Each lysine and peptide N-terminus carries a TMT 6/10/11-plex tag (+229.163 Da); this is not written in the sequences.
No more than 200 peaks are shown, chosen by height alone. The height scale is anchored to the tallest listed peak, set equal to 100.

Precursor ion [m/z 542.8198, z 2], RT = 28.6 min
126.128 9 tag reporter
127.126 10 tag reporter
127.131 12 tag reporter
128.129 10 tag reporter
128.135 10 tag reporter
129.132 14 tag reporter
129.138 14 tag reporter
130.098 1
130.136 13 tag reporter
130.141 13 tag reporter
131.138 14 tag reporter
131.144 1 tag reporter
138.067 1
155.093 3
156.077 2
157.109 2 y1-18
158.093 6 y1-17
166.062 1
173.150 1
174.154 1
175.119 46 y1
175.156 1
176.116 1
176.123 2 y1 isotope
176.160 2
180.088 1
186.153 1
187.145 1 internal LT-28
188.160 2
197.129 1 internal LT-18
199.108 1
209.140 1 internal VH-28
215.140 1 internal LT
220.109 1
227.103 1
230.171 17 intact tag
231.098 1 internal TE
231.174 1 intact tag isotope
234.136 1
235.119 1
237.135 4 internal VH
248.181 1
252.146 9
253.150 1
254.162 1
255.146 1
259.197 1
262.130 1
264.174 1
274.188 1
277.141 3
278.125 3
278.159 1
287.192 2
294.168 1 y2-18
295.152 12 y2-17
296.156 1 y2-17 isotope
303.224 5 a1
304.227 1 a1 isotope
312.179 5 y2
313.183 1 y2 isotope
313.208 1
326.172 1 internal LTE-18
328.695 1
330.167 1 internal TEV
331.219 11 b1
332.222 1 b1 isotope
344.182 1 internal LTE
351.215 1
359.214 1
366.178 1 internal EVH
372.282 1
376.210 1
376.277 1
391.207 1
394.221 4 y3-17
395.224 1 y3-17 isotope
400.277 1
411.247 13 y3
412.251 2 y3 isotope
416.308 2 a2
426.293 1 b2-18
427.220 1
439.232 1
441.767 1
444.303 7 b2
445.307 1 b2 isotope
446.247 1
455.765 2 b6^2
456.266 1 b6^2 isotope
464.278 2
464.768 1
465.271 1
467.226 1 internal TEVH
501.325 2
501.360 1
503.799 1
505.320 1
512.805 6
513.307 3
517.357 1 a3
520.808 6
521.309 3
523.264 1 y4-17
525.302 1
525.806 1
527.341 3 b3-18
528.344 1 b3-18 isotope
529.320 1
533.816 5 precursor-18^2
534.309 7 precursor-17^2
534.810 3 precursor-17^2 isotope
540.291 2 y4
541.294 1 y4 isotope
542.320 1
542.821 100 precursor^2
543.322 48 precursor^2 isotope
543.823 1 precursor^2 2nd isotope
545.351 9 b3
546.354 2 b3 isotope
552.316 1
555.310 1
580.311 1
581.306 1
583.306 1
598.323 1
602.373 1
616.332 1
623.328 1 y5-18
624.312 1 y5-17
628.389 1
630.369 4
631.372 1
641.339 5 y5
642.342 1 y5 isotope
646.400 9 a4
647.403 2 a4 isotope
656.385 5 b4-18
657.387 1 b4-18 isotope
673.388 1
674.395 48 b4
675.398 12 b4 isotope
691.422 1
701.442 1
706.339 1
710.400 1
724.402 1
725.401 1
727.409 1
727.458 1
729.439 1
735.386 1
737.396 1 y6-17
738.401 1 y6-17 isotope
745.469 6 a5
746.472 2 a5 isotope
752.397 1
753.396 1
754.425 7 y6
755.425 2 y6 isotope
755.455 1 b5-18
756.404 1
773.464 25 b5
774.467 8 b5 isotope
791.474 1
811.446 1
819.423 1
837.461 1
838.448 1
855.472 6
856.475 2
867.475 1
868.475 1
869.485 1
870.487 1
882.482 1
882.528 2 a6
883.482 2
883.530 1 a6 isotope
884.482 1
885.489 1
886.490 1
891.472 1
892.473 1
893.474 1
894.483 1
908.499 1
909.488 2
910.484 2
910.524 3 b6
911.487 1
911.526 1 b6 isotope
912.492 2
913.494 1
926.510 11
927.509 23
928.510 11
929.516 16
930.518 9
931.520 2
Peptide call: TLTEVHR, 0.99
PTMs: only the fixed ones
Precursor mass error: +1.0 ppm
Intensity explained: 75%
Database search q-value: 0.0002
Precursor neutral mass: 1083.625 Da

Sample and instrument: Organism of origin: Drosophila melanogaster. Experimental condition: run type: fraction series; strain: w1118; material: thorax (skeletal muscle), male; mixed conditions: age 1 week and 8 weeks; fraction: 15. The enzyme used for digestion was trypsin. Instrument: Orbitrap Fusion (fragmentation by HCD).